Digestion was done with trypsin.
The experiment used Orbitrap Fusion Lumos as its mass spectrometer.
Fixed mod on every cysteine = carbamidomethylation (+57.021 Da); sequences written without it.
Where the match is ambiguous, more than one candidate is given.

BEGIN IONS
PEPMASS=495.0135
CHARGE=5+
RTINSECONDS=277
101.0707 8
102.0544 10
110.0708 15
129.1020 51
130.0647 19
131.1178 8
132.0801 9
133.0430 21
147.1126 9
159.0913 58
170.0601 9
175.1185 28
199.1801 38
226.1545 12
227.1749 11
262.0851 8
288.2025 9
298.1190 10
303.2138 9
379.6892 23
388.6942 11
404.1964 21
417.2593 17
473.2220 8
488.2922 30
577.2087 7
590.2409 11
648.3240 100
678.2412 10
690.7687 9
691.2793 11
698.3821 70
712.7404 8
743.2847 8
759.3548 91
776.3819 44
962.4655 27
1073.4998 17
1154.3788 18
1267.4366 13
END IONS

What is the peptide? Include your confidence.
LLCENHHCDSNEWQCANKR (very strong)

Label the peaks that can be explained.
Imm-Q	101.07
Imm-E	102.05
Imm-H	110.07
Imm-C(cam)	133.04
Imm-W	159.09
y1+	175.12
a2+	199.18
b2+	227.17
y2+	303.21
y6++	388.69
y3+	417.26
y7-NH3++	473.22
y4+	488.29
b9++	590.24
y5+	648.32
b11++	690.77
y6-NH3+	759.35
y6+	776.38
y7+	962.47
y8-H2O+	1073.50

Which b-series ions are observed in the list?
b2, b9 and b11.